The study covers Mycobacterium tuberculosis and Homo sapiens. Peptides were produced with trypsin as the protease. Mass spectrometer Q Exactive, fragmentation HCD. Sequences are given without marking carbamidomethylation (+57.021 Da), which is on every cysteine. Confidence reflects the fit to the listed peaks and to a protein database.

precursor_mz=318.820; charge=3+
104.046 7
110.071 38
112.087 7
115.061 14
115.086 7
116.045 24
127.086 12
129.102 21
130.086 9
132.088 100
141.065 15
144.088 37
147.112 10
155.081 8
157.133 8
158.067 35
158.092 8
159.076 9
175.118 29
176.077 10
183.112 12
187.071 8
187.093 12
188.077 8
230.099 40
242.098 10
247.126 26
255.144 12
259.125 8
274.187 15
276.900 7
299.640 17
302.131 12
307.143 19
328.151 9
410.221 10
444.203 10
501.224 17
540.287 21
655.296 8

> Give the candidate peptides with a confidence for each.
1. LADGPGHCK, probability 99%

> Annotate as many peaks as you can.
{"110.071": "H immonium", "129.102": "y1-H2O", "130.086": "y1-NH3", "147.112": "y1", "157.133": "a2", "299.640": "y5++", "307.143": "y2", "328.151": "y6++", "444.203": "y3", "501.224": "y4", "655.296": "y6"}

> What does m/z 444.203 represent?
That's y3 at m/z 444.203, in other words the last 3 residues (HCK), charge 1+.

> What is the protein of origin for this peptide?
CD5 antigen-like (CD5L, O43866, Homo sapiens), residues 140 to 148.

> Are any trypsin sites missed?
Zero.